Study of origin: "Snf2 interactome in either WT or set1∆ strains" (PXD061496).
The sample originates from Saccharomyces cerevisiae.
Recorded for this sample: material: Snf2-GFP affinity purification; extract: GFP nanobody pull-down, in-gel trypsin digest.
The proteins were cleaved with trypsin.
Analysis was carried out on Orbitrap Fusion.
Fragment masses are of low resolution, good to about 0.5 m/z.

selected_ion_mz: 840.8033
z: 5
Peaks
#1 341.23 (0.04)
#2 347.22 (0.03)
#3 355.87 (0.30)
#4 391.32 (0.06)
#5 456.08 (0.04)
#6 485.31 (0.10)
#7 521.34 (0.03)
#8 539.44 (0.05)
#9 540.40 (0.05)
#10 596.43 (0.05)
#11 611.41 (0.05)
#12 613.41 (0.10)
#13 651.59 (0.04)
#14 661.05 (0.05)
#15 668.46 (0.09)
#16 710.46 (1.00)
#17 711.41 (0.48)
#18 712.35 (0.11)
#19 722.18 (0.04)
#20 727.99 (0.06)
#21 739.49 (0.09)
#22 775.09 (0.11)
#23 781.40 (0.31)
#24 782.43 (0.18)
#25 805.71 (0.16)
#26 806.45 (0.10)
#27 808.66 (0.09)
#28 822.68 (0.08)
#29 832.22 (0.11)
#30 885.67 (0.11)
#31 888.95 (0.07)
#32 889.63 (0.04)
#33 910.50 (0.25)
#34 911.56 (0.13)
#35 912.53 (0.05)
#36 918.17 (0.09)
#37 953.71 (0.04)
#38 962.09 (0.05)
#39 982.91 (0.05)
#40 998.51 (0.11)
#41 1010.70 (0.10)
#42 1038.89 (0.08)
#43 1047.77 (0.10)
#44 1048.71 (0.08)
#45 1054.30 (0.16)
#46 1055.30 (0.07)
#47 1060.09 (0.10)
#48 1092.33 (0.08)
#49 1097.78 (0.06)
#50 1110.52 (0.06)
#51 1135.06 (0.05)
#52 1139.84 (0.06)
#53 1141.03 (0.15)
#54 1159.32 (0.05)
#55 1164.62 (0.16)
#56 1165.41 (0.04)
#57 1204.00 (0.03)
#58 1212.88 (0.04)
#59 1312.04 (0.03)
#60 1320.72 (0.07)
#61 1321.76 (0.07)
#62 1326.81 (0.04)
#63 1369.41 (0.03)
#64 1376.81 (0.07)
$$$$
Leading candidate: N(deam)PFNKPNIETGENHN(deam)GQSISNENDVKPISIEAPQFYR
Match probability: 20%
Not ruled out: NPFN(deam)KPNIETGENHN(deam)GQSISNENDVKPISIEAPQFYR 10%; NPFNKPN(deam)IETGENHN(deam)GQSISNENDVKPISIEAPQFYR 10%
Positional isomers that this scan does not fully resolve.
Precursor neutral mass: 4198.980 Da
Fragment assignments for the leading candidate:
355.87: y5 2+
391.32: y6 2+
485.31: y3
613.41: y4
710.46: y5
711.41: y5 isotope
781.40: y6
782.43: y6 isotope
832.22: y14 2+
910.50: y7
911.56: y7 isotope
918.17: b25 3+
1010.70: y17 2+
1047.77: b19 2+
1054.30: y18 2+
1060.09: b29 3+
1092.33: y29 3+
1164.62: b32 3+
1320.72: y11
1321.76: y11 isotope
1376.81: b25 2+